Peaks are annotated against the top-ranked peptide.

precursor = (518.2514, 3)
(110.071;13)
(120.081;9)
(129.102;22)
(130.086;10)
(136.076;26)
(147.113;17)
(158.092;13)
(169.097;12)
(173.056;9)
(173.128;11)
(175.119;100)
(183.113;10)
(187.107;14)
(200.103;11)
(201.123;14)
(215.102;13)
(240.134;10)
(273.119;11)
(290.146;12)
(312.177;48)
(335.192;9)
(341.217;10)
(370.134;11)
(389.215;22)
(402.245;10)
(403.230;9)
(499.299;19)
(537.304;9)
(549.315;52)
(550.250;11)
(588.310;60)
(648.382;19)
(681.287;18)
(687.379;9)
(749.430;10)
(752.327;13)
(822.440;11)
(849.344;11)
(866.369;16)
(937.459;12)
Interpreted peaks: y1 +R (175.119) | y2 +D (290.146) | y3 +V (389.215) | y5 +AQ (588.310) | y6 +V (687.379) | b4 (550.250) | b5 +M (681.287) | b6 +A (752.327) | b7 +N (866.369) | y1-NH3 (158.092) | y2-NH3 (273.119) | b2-H2O (240.134) | b7-NH3 (849.344) | internal-VD-CO (187.107) | internal-AQ (200.103) | internal-VD (215.102) | imm(Y) (136.076)
Best hit: KEEYMANVAQVDR
Chance of being right: 99%
Modified residues: none | Chemical formula: C65H105N19O23S | Precursor mass error: -1.8 ppm | Bonds covered: 8 of 12 | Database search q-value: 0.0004 | Measured neutral mass: 1551.732 Da | Order not fixed by the main ion series: K1-Y4, A9-Q10

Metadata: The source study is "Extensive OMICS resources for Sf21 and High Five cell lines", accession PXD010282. The study covers Spodoptera frugiperda and Trichoplusia ni. Recorded for this sample: strain: Sf21; material: cells; extract: tryptic peptides, high pH reversed-phase prefractionated; method: MaxQuant Andromeda peak list, HCD FTMS. The enzyme used for digestion was trypsin. Where isotope peaks gave a fragment's charge, it was converted to its singly charged m/z.